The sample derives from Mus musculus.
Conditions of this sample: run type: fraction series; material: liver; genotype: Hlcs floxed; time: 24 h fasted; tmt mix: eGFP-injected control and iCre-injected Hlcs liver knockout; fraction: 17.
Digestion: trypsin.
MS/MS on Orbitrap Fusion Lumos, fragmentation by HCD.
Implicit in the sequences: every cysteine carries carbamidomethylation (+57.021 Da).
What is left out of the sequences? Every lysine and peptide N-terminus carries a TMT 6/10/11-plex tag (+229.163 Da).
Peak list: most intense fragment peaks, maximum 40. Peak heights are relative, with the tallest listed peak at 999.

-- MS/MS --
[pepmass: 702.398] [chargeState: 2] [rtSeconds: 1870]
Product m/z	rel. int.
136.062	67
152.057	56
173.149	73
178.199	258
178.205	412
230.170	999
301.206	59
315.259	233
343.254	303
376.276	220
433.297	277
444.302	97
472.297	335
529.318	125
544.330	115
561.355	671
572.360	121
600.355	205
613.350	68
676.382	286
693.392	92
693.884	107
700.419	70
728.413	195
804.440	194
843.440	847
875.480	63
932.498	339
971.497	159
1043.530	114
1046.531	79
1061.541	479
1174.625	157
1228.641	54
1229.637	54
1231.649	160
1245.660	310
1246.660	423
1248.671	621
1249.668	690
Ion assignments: 376.276 is y1 +K, 433.297 is y2 +G, 561.355 is y3 +Q, 676.382 is y4 +N[Deamidated], 804.440 is y5 +Q, 875.480 is y6 +A, 932.498 is y7 +G, 1061.541 is y8 +E, 343.254 is b1 +I, 472.297 is b2 +E, 529.318 is b3 +G, 600.355 is b4 +A, 728.413 is b5 +Q, 843.440 is b6 +N[Deamidated], 971.497 is b7 +Q, 544.330 is y3-NH3, 1043.530 is y8-H2O, 315.259 is a1, 444.302 is a2, 572.360 is a4, 700.419 is a5, 693.392 is prec-H2O++, 693.884 is prec-NH3++, 230.170 is whole tag
Peptide call: IEGAQN[Deamidated]QGK (confident)
Elemental formula: C54[13C]8H104N14[15N]2O20; Matched intensity: 65%; Residues the ladder does not order: none